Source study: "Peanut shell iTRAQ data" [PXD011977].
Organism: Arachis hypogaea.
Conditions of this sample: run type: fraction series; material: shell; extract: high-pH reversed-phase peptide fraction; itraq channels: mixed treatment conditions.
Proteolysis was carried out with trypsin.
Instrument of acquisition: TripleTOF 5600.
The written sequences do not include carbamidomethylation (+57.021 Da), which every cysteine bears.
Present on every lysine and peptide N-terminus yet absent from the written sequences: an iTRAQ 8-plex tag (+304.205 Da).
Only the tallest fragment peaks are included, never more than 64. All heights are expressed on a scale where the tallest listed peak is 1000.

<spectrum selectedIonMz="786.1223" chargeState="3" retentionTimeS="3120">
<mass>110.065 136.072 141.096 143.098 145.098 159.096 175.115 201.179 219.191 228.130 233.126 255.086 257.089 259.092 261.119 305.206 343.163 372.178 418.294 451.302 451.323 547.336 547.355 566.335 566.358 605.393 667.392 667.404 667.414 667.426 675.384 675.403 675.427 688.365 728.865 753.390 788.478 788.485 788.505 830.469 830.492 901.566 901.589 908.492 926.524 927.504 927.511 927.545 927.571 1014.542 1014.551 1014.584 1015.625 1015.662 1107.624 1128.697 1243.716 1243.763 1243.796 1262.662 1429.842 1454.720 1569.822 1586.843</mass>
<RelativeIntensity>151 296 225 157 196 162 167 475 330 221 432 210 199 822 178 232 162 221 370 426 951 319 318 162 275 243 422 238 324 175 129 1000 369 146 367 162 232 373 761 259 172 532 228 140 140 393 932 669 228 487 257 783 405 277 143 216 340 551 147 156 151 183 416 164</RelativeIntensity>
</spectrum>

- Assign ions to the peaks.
  y1 at 451.323, y2 at 566.335, y3 at 667.392, y4 at 830.469, y5 at 927.511, y6 at 1014.542, b1 at 418.294, b2 at 547.336, b3 at 675.403, b4 at 788.485, b5 at 901.566, b6 at 1015.625, b7 at 1128.697, b8 at 1243.716, b10 at 1429.842, internal NLD at 343.163

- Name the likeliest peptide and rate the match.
  LEQLLNLDVSPYTDK
Confidence in the match: firm
Other contenders: n/a

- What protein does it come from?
  Glutamine synthetase (Ahy_A04g021317, A0A445DJX1), residues 64 to 78 (other genes whose proteins hold it: 1).

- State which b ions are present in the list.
  b1, b2, b3, b4, b5, b6, b7, b8 and b10.